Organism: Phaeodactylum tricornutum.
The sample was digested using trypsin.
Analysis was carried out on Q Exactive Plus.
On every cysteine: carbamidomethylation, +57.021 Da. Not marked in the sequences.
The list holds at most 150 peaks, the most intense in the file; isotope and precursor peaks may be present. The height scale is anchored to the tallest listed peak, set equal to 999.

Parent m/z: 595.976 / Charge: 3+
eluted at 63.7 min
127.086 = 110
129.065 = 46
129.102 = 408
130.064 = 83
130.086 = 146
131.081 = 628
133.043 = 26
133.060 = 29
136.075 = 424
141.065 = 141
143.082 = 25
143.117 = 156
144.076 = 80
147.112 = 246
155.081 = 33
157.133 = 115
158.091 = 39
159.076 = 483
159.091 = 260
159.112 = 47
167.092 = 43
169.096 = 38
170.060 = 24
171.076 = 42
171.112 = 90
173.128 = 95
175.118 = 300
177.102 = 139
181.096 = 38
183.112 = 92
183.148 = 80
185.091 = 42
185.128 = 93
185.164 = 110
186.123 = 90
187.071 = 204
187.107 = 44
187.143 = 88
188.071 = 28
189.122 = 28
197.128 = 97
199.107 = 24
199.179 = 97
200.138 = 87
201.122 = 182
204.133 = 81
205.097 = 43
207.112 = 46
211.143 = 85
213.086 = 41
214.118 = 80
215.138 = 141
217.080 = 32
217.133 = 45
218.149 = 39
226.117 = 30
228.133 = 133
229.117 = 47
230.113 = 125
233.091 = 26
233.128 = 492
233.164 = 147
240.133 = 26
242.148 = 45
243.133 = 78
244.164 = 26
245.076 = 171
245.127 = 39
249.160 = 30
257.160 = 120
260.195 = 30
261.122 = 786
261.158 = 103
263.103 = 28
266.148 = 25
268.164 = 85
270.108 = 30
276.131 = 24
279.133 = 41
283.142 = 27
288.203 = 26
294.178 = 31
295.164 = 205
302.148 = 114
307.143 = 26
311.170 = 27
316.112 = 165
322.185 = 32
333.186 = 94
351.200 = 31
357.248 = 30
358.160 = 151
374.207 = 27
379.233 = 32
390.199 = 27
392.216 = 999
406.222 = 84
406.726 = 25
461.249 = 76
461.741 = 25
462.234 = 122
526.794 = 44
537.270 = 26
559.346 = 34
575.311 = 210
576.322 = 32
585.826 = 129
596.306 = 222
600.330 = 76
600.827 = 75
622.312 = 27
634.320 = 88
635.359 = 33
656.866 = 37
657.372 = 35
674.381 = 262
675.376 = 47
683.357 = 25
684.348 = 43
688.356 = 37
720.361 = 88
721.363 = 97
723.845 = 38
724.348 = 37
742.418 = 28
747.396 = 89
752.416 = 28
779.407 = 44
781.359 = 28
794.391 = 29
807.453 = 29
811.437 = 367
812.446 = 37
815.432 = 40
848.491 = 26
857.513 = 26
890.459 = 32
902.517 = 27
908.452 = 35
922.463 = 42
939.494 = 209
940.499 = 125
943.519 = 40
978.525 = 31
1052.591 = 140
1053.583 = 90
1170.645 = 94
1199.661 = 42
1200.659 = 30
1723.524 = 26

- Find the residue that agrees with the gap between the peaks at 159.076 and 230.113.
  A gap of 71.037 fits alanine (A), residue mass 71.037.

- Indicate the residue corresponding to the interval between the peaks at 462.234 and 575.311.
  The peaks are 113.077 apart, matching leucine or isoleucine (L/I) with residue mass 113.084.

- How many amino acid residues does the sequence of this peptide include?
  Peptide length = 16 residues.

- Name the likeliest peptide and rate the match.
  SAADELFLQHVLESAR (confident, 99%)

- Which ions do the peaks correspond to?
  175.118 y1, 333.186 y3, 462.234 y4, 575.311 y5, 674.381 y6, 811.437 y7, 406.222 y7^2+, 939.494 y8, 526.794 y9^2+, 600.330 y10^2+, 656.866 y11^2+, 159.076 b2, 230.113 b3, 158.091 y1-NH3, 922.463 y8-NH3, 461.249 y8-H2O^2+, 461.741 y8-NH3^2+, 141.065 b2-H2O, 131.081 a2, 316.112 int ADE, 358.160 int DEL, 390.199 int ELF, 406.726 y7^2+ 13C, 600.827 y10^2+ 13C, 657.372 y11^2+ 13C, 812.446 y7 13C, 940.499 y8 13C

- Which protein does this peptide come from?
  Myotubularin phosphatase domain-containing protein (PHATRDRAFT_50076, B7GCU5), residues 622 to 637.

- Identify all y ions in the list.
  y1, y3, y4, y5, y6, y7, y8, y9, y10 and y11.

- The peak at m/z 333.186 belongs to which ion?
  The annotation at m/z 333.186 is y3, which stands for the last 3 residues (SAR), charge 1+.